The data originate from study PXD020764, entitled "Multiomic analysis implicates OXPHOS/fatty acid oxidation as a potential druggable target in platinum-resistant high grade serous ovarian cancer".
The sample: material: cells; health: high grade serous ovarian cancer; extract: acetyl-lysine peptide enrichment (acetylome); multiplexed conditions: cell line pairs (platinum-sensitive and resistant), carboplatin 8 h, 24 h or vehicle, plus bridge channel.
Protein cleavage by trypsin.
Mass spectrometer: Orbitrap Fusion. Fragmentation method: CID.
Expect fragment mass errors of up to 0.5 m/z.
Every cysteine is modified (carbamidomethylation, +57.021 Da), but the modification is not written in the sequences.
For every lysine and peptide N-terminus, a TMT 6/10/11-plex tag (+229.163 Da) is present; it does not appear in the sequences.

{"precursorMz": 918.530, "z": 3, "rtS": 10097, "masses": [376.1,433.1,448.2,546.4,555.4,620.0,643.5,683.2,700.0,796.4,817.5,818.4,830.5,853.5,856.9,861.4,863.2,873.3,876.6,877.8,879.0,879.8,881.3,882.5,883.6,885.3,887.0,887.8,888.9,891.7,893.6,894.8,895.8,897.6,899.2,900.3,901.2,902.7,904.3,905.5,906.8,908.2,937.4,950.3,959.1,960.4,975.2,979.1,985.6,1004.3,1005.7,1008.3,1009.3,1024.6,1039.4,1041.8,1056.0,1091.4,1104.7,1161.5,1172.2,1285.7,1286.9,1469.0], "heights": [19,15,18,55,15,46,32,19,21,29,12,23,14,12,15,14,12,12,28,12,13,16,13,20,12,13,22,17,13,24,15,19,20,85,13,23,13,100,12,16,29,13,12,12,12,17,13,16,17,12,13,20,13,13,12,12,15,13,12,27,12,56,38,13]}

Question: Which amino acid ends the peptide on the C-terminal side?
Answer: Lysine [K].

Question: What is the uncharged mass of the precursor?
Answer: It comes to 2752.568 Da, via (m/z − 1.00728) × 3.

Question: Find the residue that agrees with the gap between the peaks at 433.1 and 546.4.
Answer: The gap comes to 113.3. The residue that fits is leucine or isoleucine (L/I), residue mass 113.1.

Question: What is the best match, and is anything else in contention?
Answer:
#1 ANNPGIVLTFVLPTEQFHLGK - very strong, 99%

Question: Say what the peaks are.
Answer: 1285.7 (y9) | 546.4 (y3) | 620.0 (b10-H2O^2) | 643.5 (y9^2) | 796.4 (b6) | 700.0 (y10^2) | 376.1 (y1) | 683.2 (b5 or y4) | 433.1 (y2) | 830.5 (y5) | 1469.0 (b12) | 873.3 (y13^2)

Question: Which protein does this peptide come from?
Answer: Probable ATP-dependent RNA helicase DDX56 (DDX56, Q9NY93), residues 379 to 399.

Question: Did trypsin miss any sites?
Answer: Missed sites: 0.